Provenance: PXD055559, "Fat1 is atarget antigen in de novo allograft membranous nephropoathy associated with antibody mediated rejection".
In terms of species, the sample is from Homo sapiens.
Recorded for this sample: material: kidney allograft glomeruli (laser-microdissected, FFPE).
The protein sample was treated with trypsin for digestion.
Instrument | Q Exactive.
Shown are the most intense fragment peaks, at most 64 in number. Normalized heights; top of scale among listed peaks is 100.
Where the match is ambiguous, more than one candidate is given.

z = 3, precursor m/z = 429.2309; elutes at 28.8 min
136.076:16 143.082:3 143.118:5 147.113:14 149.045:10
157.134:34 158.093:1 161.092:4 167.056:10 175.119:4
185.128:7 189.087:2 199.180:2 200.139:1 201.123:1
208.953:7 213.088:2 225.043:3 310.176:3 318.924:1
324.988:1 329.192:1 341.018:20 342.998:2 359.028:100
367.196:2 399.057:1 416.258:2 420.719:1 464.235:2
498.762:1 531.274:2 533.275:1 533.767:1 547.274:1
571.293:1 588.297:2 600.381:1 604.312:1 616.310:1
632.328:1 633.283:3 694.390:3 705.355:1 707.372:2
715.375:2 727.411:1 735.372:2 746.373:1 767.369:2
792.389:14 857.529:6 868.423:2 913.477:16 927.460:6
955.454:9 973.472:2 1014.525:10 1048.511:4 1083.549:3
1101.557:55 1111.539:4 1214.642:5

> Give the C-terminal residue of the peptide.
Residue: lysine (K).

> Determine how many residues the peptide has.
The peptide is 12 residues long.

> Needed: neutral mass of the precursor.
The expression (m/z − 1.00728) × 3 evaluates to 1284.671 Da.

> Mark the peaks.
147.113: y1 | 310.176: y2 | 367.196: y3 | 571.293: y5 | 727.411: y6 | 913.477: y8 | 1014.525: y9 | 1101.557: y10 | 1214.642: y11 | 185.128: b2 | 498.762: y9-H2O++ | 1083.549: y10-H2O | 157.134: a2 | 136.076: Y immonium

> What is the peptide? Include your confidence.
ALSTGEK[Dimethyl]GFGYK, probable

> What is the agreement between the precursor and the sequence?
Theoretical m/z 429.2311; mass error -0.4 ppm.